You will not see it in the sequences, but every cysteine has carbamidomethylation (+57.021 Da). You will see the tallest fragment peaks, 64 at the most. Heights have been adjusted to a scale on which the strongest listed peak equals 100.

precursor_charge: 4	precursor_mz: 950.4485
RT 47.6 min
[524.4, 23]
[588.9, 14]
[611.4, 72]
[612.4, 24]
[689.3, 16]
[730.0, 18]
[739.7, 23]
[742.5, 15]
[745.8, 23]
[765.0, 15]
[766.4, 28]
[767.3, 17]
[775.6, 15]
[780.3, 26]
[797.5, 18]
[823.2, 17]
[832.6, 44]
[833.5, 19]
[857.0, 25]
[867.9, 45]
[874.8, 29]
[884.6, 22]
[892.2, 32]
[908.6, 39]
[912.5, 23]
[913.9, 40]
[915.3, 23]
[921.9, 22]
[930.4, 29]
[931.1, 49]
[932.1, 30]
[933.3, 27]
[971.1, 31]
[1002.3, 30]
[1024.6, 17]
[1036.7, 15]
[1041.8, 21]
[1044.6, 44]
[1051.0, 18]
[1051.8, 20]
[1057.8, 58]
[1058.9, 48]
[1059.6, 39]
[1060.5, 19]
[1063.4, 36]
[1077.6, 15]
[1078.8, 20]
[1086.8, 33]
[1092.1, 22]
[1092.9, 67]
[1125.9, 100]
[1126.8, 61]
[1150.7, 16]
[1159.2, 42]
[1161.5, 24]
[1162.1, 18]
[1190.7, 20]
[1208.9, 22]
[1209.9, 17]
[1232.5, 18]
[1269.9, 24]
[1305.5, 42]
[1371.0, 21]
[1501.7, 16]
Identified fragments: 524.4 [y4] | 611.4 [y5] | 797.5 [y7] | 912.5 [y8] | 1125.9 [y19^2+] | 1161.5 [y20^2+] | 689.3 [b13^2+] | 775.6 [b15^2+] | 857.0 [b16^2+] | 930.4 [b17^2+] | 1159.2 [b22^2+] | 1232.5 [b23^2+] | 1371.0 [b25^2+] | 1501.7 [b27^2+] | 780.3 [y7-NH3] | 612.4 [y5 M+1]
ID: KAEN[+0.9840]YLISTGIADTAYFGAEAEFYIFDSVSFDSR
Match confidence: 0.60

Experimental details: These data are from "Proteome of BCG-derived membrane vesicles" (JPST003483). Sampled organism(s): Mycobacterium tuberculosis variant bovis BCG. enzyme=trypsin. Tandem mass spectra were obtained on LTQ Orbitrap Velos Pro. MS2 resolution: low (0.5 m/z tolerance).